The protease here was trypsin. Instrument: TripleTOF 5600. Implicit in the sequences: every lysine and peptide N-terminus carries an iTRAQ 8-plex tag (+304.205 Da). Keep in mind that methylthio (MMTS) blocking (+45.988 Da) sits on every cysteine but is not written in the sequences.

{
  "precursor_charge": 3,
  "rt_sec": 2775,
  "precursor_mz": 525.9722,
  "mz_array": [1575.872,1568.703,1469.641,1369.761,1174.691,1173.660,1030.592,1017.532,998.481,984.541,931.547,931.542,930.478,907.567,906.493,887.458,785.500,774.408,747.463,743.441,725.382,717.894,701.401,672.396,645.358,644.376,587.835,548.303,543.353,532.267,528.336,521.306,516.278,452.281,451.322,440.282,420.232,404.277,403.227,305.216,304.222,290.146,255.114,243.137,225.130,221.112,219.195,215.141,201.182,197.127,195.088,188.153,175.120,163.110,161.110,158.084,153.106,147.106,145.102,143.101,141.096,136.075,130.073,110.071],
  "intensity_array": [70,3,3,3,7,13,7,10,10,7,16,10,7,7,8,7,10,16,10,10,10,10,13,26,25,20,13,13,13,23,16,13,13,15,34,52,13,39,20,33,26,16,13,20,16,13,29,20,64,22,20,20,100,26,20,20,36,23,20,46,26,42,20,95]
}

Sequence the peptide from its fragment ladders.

Precursor at m/z 525.9722 and 3+, hence neutral mass 1574.895 Da.

y series (read from the C-terminus; start 19.018, water plus a proton):
y1 175.120: +156.102 = R
y2 290.146: +115.026 = D
y3 403.227: +113.081 = L/I
y4 532.267: +129.040 = E
y5 645.358: +113.091 = L/I
y6 774.408: +129.050 = E
MH+ - last y ion: 801.49 = a gap, not read here

We read the b series from the N-terminus, starting from a proton (1.007):
b1 404.277: +403.270 = V with the terminal +304.21
b? 931.547: +527.270 = a gap, not read here
b? 1173.660: +242.113 = a gap (could be E + L/I, or N + Q, in either order)
From the last b ion to the whole peptide (MH+, less water): 384.23 = a gap, not read here

b 404.277 plus y 774.408 differs from the neutral mass plus two protons by 398.22 = a gap, not read here

Sequence with mass gaps: V[398.22 Da]ELELDR. Leu and Ile weigh the same, so both are written L.

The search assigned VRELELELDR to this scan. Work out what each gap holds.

Gap 398.22 -> REL (398.228)
The whole peptide comes to 1574.893 Da, against 1574.895 measured.

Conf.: secure
Annotated peaks:
ion	m/z
y1	175.120
y2	290.146
y3	403.227
b1	404.277
y4	532.267
b2-NH3	543.353
y5	645.358
b3-NH3	672.396
b9++	701.401
y6	774.408
b5	931.547
b7	1173.660